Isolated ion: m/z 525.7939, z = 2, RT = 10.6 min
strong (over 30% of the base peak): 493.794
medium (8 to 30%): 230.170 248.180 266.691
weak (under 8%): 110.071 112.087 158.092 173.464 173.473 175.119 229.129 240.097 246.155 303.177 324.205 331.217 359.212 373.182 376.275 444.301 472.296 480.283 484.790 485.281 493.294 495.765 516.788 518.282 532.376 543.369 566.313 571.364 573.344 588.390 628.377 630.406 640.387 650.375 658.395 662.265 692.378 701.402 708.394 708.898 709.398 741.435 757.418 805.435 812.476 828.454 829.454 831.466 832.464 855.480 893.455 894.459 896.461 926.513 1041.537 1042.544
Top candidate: (tmt)-EIVSM(ox)AR [near certain]
PTMs: a TMT 6/10/11-plex tag on the N-terminus and oxidation on M5 | Theoretical neutral mass: 1049.5742 Da | Explained intensity: 58% | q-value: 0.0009 | Protein: Amidophosphoribosyltransferase (CTHT_0062440, G0SE51) | Residues: 388-394 | Precursor neutral mass: 1049.573 Da | Order not shown by the fragments: none
Annotated peaks: 112.09 R-NH3 immonium | 158.09 y(1)-NH3 | 175.12 y(1) | 229.13 y(2)-NH3 | 230.17 whole tag | 246.16 y(2) | 331.22 a(1) | 359.21 b(1) | 444.30 a(2) | 472.30 b(2) | 493.79 parent-CH4SO(2+) | 516.79 parent-H2O(2+) | 543.37 a(3) | 571.36 b(3) | 628.38 y(6)-CH4SO | 630.41 a(4) | 640.39 b(4)-H2O | 658.40 b(4) | 692.38 y(6) | 741.44 b(5)-CH4SO | 805.44 b(5)

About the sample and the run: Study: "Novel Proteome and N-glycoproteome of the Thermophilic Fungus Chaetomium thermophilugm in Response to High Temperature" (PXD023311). The material is from Thermochaetoides thermophila. Recorded for this sample: strain: CGMCC 3.17990; material: mycelium; medium: CCM medium; time: 3 days growth; temperature: 30, 50 and 55 °C mixed in one TMT set; fraction: 17. The digestion used trypsin. Note that the data were acquired on Q Exactive Plus with HCD fragmentation.